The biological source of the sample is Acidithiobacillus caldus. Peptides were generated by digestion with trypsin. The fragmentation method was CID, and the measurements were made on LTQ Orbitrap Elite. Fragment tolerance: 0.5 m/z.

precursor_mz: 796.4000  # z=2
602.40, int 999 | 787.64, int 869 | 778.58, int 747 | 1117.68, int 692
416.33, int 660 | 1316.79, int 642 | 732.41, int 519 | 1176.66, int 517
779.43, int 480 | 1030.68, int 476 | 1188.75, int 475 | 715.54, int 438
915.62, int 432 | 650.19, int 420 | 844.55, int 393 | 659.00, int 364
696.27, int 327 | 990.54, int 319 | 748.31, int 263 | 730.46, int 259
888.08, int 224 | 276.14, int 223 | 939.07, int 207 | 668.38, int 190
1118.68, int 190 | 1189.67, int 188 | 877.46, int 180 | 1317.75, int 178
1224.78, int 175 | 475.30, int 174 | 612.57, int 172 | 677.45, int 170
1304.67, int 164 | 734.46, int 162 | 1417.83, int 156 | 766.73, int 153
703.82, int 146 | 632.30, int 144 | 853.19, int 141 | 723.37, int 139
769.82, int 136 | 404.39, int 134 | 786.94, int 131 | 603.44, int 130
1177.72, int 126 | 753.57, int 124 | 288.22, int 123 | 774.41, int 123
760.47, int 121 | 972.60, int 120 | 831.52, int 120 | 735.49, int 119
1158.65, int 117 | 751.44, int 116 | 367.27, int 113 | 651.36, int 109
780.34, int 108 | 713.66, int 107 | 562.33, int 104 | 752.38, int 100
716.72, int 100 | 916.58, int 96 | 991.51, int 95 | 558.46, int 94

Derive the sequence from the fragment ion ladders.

Neutral mass 1590.785 Da (precursor m/z 796.4000, 2+).

y series, C-terminal residue first, counted from water plus a proton (19.018):
y2 288.22: +269.20 = possibly L/I + R (order not shown)
y3 416.33: +128.11 = K/Q
y4 602.40: +186.07 = W
y5 715.54: +113.14 = L/I
y6 844.55: +129.01 = E
y7 915.62: +71.07 = A
y8 1030.68: +115.06 = D
y9 1117.68: +87.00 = S
y10 1188.75: +71.07 = A
y11 1316.79: +128.04 = K/Q
Delta (MH+ - last y): 275.00 = possibly F + K/Q, or K/Q + M(+15.99) (order not shown)

b ladder from the N-terminus, baseline proton = 1.007:
b2 276.14: +275.13 = possibly F + K/Q, or K/Q + M(+15.99) (order not shown)
b3 404.39: +128.25 = K/Q
b4 475.30: +70.91 = A
b5 562.33: +87.03 = S
b6 677.45: +115.12 = D
b7 748.31: +70.86 = A
b8 877.46: +129.15 = E
b9 990.54: +113.08 = L/I
b10 1176.66: +186.12 = W
b11 1304.67: +128.01 = K/Q
b12 1417.83: +113.16 = L/I
Between the last b ion and the whole peptide (MH+ - H2O): 155.95 = R

Sequence with mass gaps: <275.13>(K/Q)ASDAELW(K/Q)LR. I and L are not distinguished.

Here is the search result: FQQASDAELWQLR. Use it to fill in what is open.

FQ accounts for the 275.13 gap (calc. 275.127).
The peptide's calculated mass is 1590.779 Da.

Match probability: 0.99
Assignments:
- y2, 288.22
- y3, 416.33
- y4, 602.40
- y5, 715.54
- y6, 844.55
- y7, 915.62
- y8, 1030.68
- y9, 1117.68
- y10, 1188.75
- y11, 1316.79
- y11(2+), 659.00
- b2, 276.14
- b3, 404.39
- b4, 475.30
- b5, 562.33
- b6, 677.45
- b7, 748.31
- b8, 877.46
- b9, 990.54
- b10, 1176.66
- b11, 1304.67
- b12, 1417.83
- b7-H2O, 730.46
- b9-H2O, 972.60
- b10-H2O, 1158.65
- precursor-H2O(2+), 787.64
- y4 isotope, 603.44
- y5 isotope, 716.72
- y7 isotope, 916.58
- b9 isotope, 991.51
- y9 isotope, 1118.68
- b10 isotope, 1177.72
- y10 isotope, 1189.67
- y11 isotope, 1317.75